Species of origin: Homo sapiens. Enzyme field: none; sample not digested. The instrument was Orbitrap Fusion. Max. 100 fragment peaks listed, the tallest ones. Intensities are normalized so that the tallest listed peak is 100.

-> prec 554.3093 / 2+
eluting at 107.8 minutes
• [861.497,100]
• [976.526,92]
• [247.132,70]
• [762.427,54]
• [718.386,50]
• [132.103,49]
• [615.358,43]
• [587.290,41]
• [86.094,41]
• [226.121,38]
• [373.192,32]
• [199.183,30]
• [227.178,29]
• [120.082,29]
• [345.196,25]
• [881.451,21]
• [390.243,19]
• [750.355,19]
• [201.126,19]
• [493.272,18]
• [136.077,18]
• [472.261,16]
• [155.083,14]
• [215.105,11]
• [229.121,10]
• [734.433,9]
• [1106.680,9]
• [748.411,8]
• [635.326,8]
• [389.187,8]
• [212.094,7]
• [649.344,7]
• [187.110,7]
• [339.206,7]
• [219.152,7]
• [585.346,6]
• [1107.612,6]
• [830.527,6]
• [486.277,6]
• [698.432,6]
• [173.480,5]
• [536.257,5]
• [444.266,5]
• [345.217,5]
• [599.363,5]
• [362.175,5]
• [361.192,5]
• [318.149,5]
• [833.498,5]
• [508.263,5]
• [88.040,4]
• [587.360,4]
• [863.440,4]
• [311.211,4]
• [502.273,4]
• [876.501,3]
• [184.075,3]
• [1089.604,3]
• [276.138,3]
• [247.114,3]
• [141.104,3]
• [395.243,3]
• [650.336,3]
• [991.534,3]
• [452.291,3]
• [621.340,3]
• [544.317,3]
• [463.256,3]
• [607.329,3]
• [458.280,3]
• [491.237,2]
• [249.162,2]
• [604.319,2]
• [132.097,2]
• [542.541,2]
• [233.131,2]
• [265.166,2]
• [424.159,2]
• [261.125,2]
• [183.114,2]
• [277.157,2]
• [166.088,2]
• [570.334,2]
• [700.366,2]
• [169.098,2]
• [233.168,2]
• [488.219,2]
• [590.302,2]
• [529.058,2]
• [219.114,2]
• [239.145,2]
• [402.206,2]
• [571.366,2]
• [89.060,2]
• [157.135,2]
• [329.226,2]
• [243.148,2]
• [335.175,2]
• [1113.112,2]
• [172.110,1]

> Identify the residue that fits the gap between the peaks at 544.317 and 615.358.
The interval measures 71.041 and matches alanine (A), residue mass 71.037.

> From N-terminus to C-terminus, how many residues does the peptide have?
10 residues long.

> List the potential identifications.
IIYPGAFVDL (near certain, 99%)

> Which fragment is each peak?
| m/z | ion |
|---|---|
| 88.040 | imm D |
| 120.082 | imm F |
| 132.103 | y1 |
| 136.077 | imm Y |
| 155.083 | internal-PG |
| 187.110 | internal-VD-CO |
| 199.183 | a2 |
| 215.105 | internal-VD |
| 219.114 | internal-AF |
| 226.121 | internal-PGA |
| 227.178 | b2 |
| 229.121 | y2-H2O |
| 233.131 | internal-YP-CO |
| 247.132 | y2 |
| 249.162 | internal-IY-CO |
| 261.125 | internal-YP |
| 276.138 | internal-GAF |
| 277.157 | internal-IY |
| 318.149 | internal-YPG |
| 362.175 | internal-FVD |
| 373.192 | internal-PGAF |
| 389.187 | internal-YPGA |
| 390.243 | b3 |
| 472.261 | internal-PGAFV |
| 493.272 | y4 |
| 544.317 | b5 |
| 587.290 | internal-PGAFVD |
| 587.360 | a6 |
| 615.358 | b6 |
| 718.386 | y7 |
| 734.433 | a7 |
| 762.427 | b7 |
| 833.498 | a8 |
| 861.497 | b8 |
| 863.440 | y8-H2O |
| 881.451 | y8 |
| 976.526 | b9 |